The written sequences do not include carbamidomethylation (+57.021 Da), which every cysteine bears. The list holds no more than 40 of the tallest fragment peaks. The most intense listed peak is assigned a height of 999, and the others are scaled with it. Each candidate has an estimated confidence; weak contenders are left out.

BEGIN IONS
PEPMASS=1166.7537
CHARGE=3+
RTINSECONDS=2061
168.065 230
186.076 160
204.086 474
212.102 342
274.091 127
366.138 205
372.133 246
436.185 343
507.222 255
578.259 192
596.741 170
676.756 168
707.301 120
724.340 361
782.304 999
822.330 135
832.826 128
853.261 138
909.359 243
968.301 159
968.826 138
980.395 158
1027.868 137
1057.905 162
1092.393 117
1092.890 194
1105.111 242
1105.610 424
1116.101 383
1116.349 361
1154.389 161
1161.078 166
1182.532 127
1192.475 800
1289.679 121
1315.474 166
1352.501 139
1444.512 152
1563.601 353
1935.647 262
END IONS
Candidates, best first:
  CSN[Deamidated]GCCIDSFLECDDTPNCPDASDEAACEK (90%)
Formula: C134H204N38O60S6
Theoretical neutral mass: 3497.2404 Da
Matched intensity: 61%
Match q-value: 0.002
Precursor neutral mass: 3497.239 Da
Residues the ladder does not order: C1-I7, D8-L11, C13-D15, P17-N18, P20-D21, C28-K30
What each peak is: y3 (436.185); y4 (507.222); y5 (578.259); y6 (707.301); y7 (822.330); y8 (909.359); y9 (980.395); y11 (1192.475); y11²⁺ (596.741); y12 (1352.501); y12²⁺ (676.756); y14 (1563.601); y14²⁺ (782.304); y15²⁺ (832.826); y18²⁺ (1027.868); y19²⁺ (1092.393); b7 (853.261); b11 (1315.474); b12 (1444.512); b16 (1935.647); p-NH3³⁺ (1161.078); int. PN (212.102); int. PNC (372.133); y19²⁺ M+1 (1092.890)

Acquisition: Proteins were cut into peptides with trypsin. Peptide fragmentation: HCD.